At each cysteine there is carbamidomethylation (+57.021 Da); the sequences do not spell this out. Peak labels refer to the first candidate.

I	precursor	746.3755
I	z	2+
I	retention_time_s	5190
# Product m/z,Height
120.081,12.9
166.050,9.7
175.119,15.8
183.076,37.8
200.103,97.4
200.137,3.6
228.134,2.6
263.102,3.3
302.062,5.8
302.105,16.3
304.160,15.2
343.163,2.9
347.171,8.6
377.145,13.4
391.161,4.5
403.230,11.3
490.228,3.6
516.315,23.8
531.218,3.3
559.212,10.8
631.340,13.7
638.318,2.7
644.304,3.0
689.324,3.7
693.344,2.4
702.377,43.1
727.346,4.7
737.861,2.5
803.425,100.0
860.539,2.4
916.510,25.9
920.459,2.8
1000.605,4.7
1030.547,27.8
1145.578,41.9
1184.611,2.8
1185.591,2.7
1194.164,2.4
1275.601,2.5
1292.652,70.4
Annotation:
175.119 → y1 +R
304.160 → y2 +E
403.230 → y3 +V
516.315 → y4 +L
631.340 → y5 +D
702.377 → y6 +A
803.425 → y7 +T
916.510 → y8 +L
1030.547 → y9 +N
1145.578 → y10 +D
1292.652 → y11 +F
200.103 → b2 +AQ
347.171 → b3 +F
689.324 → b6 +DNL
638.318 → y11-NH3²⁺
183.076 → b2-NH3
559.212 → b5-NH3
737.861 → parent-NH3²⁺
228.134 → NL internal
263.102 → FD internal
343.163 → DNL internal
377.145 → FDN internal
391.161 → QFD internal
490.228 → FDNL internal
120.081 → imm(F)
Best candidate: AQFDNLTADLVER [almost certain, 99%]
Molecular formula: C64H102N18O23
Monoisotopic mass: 1490.7365 Da
Matched intensity: 90%
Cleavages seen: 11 of 12
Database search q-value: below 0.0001
Taxon: Liquorilactobacillus hordei
Observed mass: 1490.736 Da

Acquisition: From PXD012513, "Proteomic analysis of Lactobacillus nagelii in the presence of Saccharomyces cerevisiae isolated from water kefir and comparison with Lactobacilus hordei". The sample: organism: Liquorilactobacillus hordei; strain: TMW 1.1822; material: whole culture cells; treatment: none (single culture); time: 10 hour; medium: water kefir medium. Protein cleavage by trypsin. Spectra were recorded on Q Exactive HF using HCD fragmentation.